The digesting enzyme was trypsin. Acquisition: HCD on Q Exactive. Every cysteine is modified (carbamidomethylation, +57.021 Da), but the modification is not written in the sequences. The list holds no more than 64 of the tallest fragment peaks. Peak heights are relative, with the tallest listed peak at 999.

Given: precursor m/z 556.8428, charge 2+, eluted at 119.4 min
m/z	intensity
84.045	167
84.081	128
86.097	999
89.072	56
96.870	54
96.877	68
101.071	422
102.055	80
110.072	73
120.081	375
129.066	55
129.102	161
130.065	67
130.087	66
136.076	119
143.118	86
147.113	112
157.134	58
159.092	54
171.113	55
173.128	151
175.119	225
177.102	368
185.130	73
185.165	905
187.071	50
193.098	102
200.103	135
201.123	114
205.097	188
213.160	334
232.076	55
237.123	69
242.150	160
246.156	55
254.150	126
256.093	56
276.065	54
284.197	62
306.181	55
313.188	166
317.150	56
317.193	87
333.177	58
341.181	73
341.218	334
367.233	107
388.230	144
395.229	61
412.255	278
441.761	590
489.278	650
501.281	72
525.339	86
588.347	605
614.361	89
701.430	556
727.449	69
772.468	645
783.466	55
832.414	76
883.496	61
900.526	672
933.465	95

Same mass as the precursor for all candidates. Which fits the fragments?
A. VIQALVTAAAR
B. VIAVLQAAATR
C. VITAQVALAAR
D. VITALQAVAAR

A, peptide VIQALVTAAAR. Tally of matched b and y ions: 13 for A, 5 for B, 5 for C and 5 for D.

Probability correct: 99%
Peaks accounted for: 86.097 imm L/I | 185.165 a2 | 900.526 y9 | 489.278 y5 | 772.468 y8 | 588.347 y6 | 441.761 y9-18^2+ | 701.430 y7 | 101.071 imm Q | 213.160 b2 | 341.218 b3 | 412.255 b4 | 175.119 y1 | 84.045 imm Q-17 | 313.188 internal-IQA | 242.150 internal-IQ | 173.128 internal-VT-28 | 388.230 y4 | 200.103 internal-QA | 201.123 internal-VT | 317.193 y3 | 525.339 b5 | 185.130 internal-AL | 284.197 internal-ALV | 883.496 y9-17 | 395.229 b4-17 | 157.134 internal-AL-28 | 246.156 y2